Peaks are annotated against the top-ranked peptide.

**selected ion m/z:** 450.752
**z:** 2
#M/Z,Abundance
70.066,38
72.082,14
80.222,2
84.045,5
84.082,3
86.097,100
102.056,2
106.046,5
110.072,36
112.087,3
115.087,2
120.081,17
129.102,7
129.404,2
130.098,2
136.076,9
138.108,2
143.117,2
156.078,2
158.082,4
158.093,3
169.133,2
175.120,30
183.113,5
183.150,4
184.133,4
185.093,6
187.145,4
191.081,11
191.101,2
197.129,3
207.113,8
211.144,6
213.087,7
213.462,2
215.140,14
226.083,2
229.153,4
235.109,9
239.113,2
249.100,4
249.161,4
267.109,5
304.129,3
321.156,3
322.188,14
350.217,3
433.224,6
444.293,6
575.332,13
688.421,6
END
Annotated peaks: imm. P (70.066); imm. V (72.082); imm. L/I (86.097); imm. R-NH3 (112.087); y1-NH3 (158.093); y1 (175.120); PL-CO internal (183.150); a2 (185.093); PL internal (211.144); b2 (213.087); y4 (444.293); y5 (575.332); y6 (688.421)
Suggested sequence: DPLMGLVR
Probability correct: 0.95
Modifications: none
Chemical formula: C39H69N11O11S
Share of listed intensity explained: 52%
Protein: Peptidase M48 domain-containing protein (SRIMR7_27210, A0ABY3Z8P2)
Taxon: Streptomyces rimosus
Measured neutral mass: 899.489 Da
Order not fixed by the main ion series: D1-P2, G5-V7

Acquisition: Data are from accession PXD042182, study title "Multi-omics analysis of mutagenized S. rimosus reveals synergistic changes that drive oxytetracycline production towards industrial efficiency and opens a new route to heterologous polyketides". Organism of origin: Streptomyces rimosus subsp. rimosus. Proteolytic enzyme: trypsin. Measured on Q Exactive HF. Peaks come from MaxQuant's processed lists, in which most multiply charged fragments are given as 1+.